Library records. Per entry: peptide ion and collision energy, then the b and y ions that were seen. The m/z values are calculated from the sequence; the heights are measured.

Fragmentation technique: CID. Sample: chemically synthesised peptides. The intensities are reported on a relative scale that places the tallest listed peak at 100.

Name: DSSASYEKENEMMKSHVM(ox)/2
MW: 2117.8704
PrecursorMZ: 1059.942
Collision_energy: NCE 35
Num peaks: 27
361.135 1 b(4)
402.181 8 y(3)
448.167 2 b(5)
489.213 14 y(4)
499.209 1 b(9)++
556.231 1 b(10)++
611.231 3 b(6)
617.308 13 y(5)
620.752 1 b(11)++
626.262 1 y(10)++
686.272 4 b(12)++
690.309 4 y(11)++
740.273 7 b(7)
748.348 13 y(6)
754.831 5 y(12)++
836.362 11 y(13)++
859.356 3 b(15)++
868.368 5 b(8)
879.389 31 y(7)
879.878 31 y(14)++
915.397 4 y(15)++
927.885 50 b(16)++
958.913 10 y(16)++
977.419 99 b(17)++
997.411 22 b(9)
1002.429 100 y(17)++
1008.431 8 y(8)

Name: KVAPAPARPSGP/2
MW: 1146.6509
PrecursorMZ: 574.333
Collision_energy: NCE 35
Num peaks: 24
228.171 6 b(2)
299.208 16 b(3)
341.188 4 y(7)++
357.177 3 y(4)
376.706 3 y(8)++
396.248 3 b(8)++
396.261 3 b(4)
425.233 22 y(9)++
460.751 24 y(10)++
467.298 9 b(5)
488.290 1 b(10)++
510.285 3 y(11)++
513.278 1 y(5)
516.801 14 b(11)++
584.315 2 y(6)
635.388 1 b(7)
681.368 32 y(7)
752.405 9 y(8)
791.489 4 b(8)
849.458 100 y(9)
920.495 43 y(10)
975.573 1 b(10)
1019.563 14 y(11)
1032.595 1 b(11)

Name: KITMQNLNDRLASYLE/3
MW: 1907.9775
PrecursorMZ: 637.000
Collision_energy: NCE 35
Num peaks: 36
242.186 1 b(2)
261.145 4 y(2)
343.234 1 b(3)
358.692 1 b(6)++
415.234 1 b(7)++
424.208 2 y(3)
426.235 1 y(7)++
472.255 1 b(8)++
474.274 1 b(4)
511.240 4 y(4)
529.769 1 b(9)++
582.277 1 y(5)
597.312 1 y(10)++
602.333 1 b(5)
607.819 1 b(10)++
654.333 1 y(11)++
664.361 1 b(11)++
695.361 1 y(6)
699.880 14 b(12)++
716.376 1 b(6)
718.362 1 y(12)++
743.396 11 b(13)++
783.883 1 y(13)++
824.927 50 b(14)++
829.460 1 b(7)
834.406 1 y(14)++
851.462 1 y(7)
881.469 100 b(15)++
890.949 1 y(15)++
943.503 1 b(8)
966.489 1 y(8)
1058.530 1 b(9)
1080.532 1 y(9)
1193.616 1 y(10)
1307.659 1 y(11)
1667.806 1 y(14)

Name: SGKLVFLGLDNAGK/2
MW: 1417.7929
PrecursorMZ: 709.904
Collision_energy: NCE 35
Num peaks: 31
204.134 1 y(2)
273.156 3 b(3)
275.171 2 y(3)
337.677 1 y(7)++
373.234 2 b(7)++
386.240 17 b(4)
389.214 5 y(4)
394.219 1 y(8)++
458.287 53 b(9)++
485.308 30 b(5)
504.241 27 y(5)
517.287 2 y(10)++
573.830 2 y(11)++
608.340 1 b(12)++
617.325 7 y(6)
632.377 15 b(6)
637.877 12 y(12)++
666.388 3 y(13)++
674.347 41 y(7)
745.461 29 b(7)
787.431 28 y(8)
802.482 6 b(8)
915.566 100 b(9)
934.499 60 y(9)
1030.593 12 b(10)
1033.568 32 y(10)
1144.636 3 b(11)
1146.652 19 y(11)
1215.673 5 b(12)
1272.695 4 b(13)
1274.747 1 y(12)

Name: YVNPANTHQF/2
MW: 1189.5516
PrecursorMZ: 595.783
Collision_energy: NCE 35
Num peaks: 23
263.139 34 b(2)
294.145 2 y(2)
323.651 1 y(5)++
359.169 1 y(6)++
377.182 48 b(3)
407.696 5 y(7)++
431.204 6 y(3)
449.214 1 b(8)++
464.717 59 y(8)++
474.235 1 b(4)
513.244 15 b(9)++
514.251 6 y(9)++
532.251 10 y(4)
545.272 5 b(5)
646.294 9 y(5)
659.315 5 b(6)
717.331 3 y(6)
760.362 2 b(7)
814.384 100 y(7)
897.421 4 b(8)
928.427 79 y(8)
1025.480 1 b(9)
1027.496 1 y(9)